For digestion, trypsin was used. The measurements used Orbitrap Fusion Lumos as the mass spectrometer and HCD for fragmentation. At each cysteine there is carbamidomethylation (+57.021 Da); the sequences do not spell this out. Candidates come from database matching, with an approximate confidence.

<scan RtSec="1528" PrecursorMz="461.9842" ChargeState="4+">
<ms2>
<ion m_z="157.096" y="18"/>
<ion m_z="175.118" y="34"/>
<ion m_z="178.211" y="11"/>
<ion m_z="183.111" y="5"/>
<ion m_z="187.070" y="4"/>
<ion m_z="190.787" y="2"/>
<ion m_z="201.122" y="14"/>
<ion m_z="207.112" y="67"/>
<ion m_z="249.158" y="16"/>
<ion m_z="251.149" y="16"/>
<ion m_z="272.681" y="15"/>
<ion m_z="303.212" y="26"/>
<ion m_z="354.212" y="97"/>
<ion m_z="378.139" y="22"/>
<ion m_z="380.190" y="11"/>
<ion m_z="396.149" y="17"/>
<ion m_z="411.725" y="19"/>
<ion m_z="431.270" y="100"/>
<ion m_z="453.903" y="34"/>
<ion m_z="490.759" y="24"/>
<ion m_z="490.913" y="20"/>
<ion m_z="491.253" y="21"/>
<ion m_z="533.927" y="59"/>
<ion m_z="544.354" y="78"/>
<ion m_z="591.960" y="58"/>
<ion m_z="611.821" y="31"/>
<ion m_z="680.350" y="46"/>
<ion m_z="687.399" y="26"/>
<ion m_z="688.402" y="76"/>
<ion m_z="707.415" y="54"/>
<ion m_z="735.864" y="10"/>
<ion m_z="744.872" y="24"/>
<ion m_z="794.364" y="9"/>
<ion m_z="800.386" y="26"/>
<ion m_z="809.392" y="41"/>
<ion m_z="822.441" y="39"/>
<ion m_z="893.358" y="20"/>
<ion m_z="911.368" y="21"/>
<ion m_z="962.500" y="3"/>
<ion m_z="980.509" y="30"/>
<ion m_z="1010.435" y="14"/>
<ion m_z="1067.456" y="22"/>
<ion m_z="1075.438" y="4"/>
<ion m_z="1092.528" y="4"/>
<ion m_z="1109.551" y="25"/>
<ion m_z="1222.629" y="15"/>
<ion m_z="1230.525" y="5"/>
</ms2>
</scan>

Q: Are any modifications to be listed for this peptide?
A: Negative.

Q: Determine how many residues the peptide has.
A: The peptide has 16 residues.

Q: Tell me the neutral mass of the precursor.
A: 1843.908 Da, from (m/z − 1.00728) × 4.

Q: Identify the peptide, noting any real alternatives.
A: AGVEEHLESADYLQKR
Posterior probability: 99%
Other candidates: none close

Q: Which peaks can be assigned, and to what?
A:
- GV internal, 157.096
- y1, 175.118
- AD internal, 187.070
- HL internal, 251.149
- y4^2, 272.681
- y2, 303.212
- y5^2, 354.212
- EEH-H2O internal, 378.139
- EHL internal, 380.190
- EEH internal, 396.149
- y6^2, 411.725
- y3, 431.270
- y11^3, 453.903
- y8^2, 490.759
- y4, 544.354
- y15^3, 591.960
- y10^2, 611.821
- y11^2, 680.350
- y5, 707.415
- y12-H2O^2, 735.864
- y12^2, 744.872
- y13-H2O^2, 800.386
- y13^2, 809.392
- y6, 822.441
- y8-H2O, 962.500
- y8, 980.509
- y9-NH3, 1092.528
- y9, 1109.551
- y10, 1222.629

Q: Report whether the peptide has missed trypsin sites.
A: 1 altogether: after K15.

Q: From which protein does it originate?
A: Ethanolamine permease (MSMEI_1514, I7FYE4), residues 50 to 65; the same sequence is also encoded elsewhere (other genes: 1).